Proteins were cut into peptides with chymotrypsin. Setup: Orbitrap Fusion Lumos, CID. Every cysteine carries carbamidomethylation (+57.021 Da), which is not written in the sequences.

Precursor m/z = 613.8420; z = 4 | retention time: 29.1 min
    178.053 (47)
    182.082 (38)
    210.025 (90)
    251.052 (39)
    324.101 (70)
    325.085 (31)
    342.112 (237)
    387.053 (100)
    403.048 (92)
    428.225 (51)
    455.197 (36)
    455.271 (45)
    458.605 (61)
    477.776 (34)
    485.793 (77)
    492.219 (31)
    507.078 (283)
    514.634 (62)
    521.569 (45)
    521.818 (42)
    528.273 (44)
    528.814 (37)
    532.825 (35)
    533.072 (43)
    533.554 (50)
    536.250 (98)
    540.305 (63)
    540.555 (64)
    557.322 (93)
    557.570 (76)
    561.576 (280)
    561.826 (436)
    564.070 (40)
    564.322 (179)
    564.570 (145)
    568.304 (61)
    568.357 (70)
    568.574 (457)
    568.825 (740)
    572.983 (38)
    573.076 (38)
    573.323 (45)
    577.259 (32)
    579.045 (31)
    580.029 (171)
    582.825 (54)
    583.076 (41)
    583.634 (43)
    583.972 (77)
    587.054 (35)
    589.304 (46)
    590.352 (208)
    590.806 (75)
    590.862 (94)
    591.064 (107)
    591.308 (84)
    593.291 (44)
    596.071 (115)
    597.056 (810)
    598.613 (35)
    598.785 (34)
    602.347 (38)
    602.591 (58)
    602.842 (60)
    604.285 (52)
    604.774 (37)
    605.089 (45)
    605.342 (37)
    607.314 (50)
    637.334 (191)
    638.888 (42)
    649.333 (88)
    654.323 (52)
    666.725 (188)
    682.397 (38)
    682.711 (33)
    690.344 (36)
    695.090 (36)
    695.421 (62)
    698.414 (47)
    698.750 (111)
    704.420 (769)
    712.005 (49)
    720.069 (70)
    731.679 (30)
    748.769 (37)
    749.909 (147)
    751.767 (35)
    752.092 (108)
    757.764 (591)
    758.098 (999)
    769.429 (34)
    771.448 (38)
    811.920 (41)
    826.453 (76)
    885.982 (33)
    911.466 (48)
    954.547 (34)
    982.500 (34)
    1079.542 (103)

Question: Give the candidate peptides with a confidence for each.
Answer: VRQAINSGKPKPPPATKNILCY, 0.99

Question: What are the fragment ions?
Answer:
182.082 → y1
324.101 → y2-H2O
342.112 → y2
455.197 → y3
455.271 → b4
458.605 → b13 3+
477.776 → b9 2+
514.634 → b15 3+
568.357 → b5
590.352 → b11 2+
637.334 → y11 2+
666.725 → b19 3+
682.397 → b6
704.420 → b20 3+
749.909 → y13 2+
757.764 → b21 3+
758.098 → b21 3+ M+1
769.429 → b7
771.448 → b15 2+
826.453 → b8
885.982 → y16 2+
911.466 → y7
954.547 → b9
982.500 → y8

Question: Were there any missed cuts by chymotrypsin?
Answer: 1, on the C-terminal side of L20.

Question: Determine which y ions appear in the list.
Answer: y1, y2, y3, y7, y8, y11, y13 and y16.

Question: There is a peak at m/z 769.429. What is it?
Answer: The peak at m/z 769.429 is the ion b7, which here means the first 7 residues (VRQAINS), charge 1+.

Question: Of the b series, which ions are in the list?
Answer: b4, b5, b6, b7, b8, b9, b11, b13, b15, b19, b20 and b21.